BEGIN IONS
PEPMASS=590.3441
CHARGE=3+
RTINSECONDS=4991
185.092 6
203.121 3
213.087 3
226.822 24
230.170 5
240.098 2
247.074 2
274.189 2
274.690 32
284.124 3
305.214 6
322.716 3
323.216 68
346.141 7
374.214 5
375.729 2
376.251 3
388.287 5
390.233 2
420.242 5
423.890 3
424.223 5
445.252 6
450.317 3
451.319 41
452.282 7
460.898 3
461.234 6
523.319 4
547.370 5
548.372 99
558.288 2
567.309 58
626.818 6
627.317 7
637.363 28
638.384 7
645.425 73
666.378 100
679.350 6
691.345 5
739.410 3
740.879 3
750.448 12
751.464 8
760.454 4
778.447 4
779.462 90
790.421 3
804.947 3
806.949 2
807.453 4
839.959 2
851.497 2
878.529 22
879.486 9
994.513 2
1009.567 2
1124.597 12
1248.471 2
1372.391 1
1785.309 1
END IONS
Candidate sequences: {"[TMTpro]-FDVIVMDPPK[TMTpro]": 0.99}
Elemental formula: C70[13C]14H135N13[15N]4O21S
Error: +0.8 ppm
Matched intensity: 76%
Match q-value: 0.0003
Measured neutral mass: 1768.010 Da
Order taken from the database: none
Fragment ions: y1 (451.32); y2 (548.37); y2^2 (274.69); y3 (645.43); y3^2 (323.22); y4 (760.45); b1 (452.28); b2 (567.31); b3 (666.38); b4 (779.46); b5 (878.53); b6 (1009.57); b7 (1124.60); a3 (638.38); a4 (751.46); DP-CO internal (185.09); DP internal (213.09); MD internal (247.07); VMD internal (346.14); cleaved tag (305.21)

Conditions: Proteolysis was carried out with trypsin. Spectra from Orbitrap Fusion Lumos.